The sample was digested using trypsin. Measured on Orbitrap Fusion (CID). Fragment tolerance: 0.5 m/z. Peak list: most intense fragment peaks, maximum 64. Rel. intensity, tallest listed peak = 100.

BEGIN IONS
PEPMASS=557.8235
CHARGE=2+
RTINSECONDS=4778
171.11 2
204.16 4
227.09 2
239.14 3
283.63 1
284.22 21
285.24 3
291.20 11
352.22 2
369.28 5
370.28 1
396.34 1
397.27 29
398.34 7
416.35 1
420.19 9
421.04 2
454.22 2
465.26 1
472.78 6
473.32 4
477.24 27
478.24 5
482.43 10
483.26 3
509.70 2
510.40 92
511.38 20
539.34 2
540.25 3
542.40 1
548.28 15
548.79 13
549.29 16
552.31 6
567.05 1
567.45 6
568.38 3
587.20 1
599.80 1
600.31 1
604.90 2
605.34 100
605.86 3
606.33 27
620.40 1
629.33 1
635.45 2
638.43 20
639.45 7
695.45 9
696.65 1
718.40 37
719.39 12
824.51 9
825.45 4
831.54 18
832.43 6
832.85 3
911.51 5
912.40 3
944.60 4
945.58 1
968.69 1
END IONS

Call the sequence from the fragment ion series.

Precursor (2+) at m/z 557.8235: neutral mass 1113.632 Da.

y series, C-terminal end first, starting from the mass of water plus a proton (19.018):
y2 204.16: +185.14 = a gap that may be A + N, or G + K/Q (this step gives no order)
y3 291.20: +87.04 = S
y4 420.19: +128.99 = E
y5 477.24: +57.05 = G
y6 548.28: +71.04 = A
y7 605.34: +57.06 = G
y8 718.40: +113.06 = L/I
y9 831.54: +113.14 = L/I
y10 944.60: +113.06 = L/I
Difference between MH+ and the last y ion: 170.04 = a gap that may be A + V, or G + L/I (this step gives no order)

b series, read from the N-terminus, starting from a proton (1.007):
b2 171.11: +170.10 = a gap that may be A + V, or G + L/I (this step gives no order)
b3 284.22: +113.11 = L/I
b4 397.27: +113.05 = L/I
b5 510.40: +113.13 = L/I
b6 567.45: +57.05 = G
b7 638.43: +70.98 = A
b8 695.45: +57.02 = G
b9 824.51: +129.06 = E
b10 911.51: +87.00 = S
From: last b ion; to: whole peptide (MH+ - H2O); difference: 185.12 = a gap that may be A + N, or G + K/Q (this step gives no order)

Combined: [gap 170.10]LLLGAGES[gap 185.14]. These steps give only the mass of each gap. Read L as L or I.

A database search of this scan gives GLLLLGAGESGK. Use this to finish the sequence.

The gap of 170.10 is GL, calculated 170.106.
The gap of 185.14 is GK, calculated 185.116.
Its calculated mass is 1113.639 Da, and the precursor gives 1113.632.

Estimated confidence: 99%
Assigned peaks: 171.11 b2, 204.16 y2, 284.22 b3, 291.20 y3, 369.28 a4, 397.27 b4, 398.34 b4 13C, 420.19 y4, 421.04 y4 13C, 472.78 y10²⁺, 477.24 y5, 478.24 y5 13C, 482.43 a5, 510.40 b5, 511.38 b5 13C, 548.28 y6, 548.79 prec-H2O²⁺, 567.45 b6, 568.38 b6 13C, 605.34 y7, 638.43 b7, 639.45 b7 13C, 695.45 b8, 718.40 y8, 719.39 y8 13C, 824.51 b9, 825.45 b9 13C, 831.54 y9, 832.43 y9 13C, 911.51 b10, 912.40 b10 13C, 944.60 y10, 945.58 y10 13C